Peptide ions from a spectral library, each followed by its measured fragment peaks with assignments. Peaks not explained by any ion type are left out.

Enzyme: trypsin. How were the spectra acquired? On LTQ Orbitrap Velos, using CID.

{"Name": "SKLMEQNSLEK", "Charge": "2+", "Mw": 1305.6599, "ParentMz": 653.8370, "masses": [216.134,258.143,276.154,311.207,329.218,460.258,476.271,589.298,590.312,610.323,701.352,718.372,847.416,978.456,1031.521,1091.541,1160.563], "heights": [198,76,64,234,196,244,113,324,249,83,94,492,523,869,122,999,285], "assignment": ["b2","y2-H2O","y2","b3-H2O","b3","b4","y4","b5","y5","y10²⁺","y6-NH3","y6","y7","y8","b9","y9","b10"]}
ID confidence: firm